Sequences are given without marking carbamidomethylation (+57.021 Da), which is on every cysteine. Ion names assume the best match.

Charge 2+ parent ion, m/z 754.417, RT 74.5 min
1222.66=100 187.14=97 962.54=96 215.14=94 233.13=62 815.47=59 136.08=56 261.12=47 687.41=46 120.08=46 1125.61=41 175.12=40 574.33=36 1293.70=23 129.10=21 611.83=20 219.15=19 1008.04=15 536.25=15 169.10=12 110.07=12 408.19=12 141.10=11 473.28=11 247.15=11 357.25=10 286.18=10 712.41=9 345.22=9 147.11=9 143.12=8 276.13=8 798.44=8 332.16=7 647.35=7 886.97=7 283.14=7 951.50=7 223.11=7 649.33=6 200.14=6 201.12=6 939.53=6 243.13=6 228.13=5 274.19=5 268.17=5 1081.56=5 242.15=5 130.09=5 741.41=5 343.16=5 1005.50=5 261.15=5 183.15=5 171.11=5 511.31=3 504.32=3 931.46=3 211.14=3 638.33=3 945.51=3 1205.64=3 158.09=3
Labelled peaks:
175.12 → y1 +R
274.19 → y2 +V
345.22 → y3 +A
473.28 → y4 +Q
574.33 → y5 +T
687.41 → y6 +L
815.47 → y7 +Q
962.54 → y8 +F
1125.61 → y9 +Y
1222.66 → y10 +P
611.83 → y10^2
1293.70 → y11 +A
647.35 → y11^2
215.14 → b2 +TL
286.18 → b3 +A
158.09 → y1-NH3
798.44 → y7-NH3
945.51 → y8-NH3
1205.64 → y10-NH3
268.17 → b3-H2O
187.14 → a2
141.10 → int AP-CO
143.12 → int AV-CO
169.10 → int AP
171.11 → int AV
233.13 → int PY-CO
242.15 → int QL
261.12 → int PY
276.13 → int FQ
332.16 → int APY
408.19 → int PYF
536.25 → int PYFQ
649.33 → int PYFQL
120.08 → immonium F
136.08 → immonium Y
What it could be:
1. TLAPYFQLTQAVR | 0.99
PTMs: none
Elemental formula: C70H110N18O19
Monoisotopic mass: 1506.8195 Da
Matched intensity: 83%
Bonds covered: 11 of 12
Protein's organism: Dreissena polymorpha
Order taken from the database: T1-L2

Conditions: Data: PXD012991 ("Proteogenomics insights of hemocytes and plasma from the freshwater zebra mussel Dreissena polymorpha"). The material is from Dreissena polymorpha. The enzyme used for digestion was trypsin. Measurements were performed with Q Exactive as the instrument.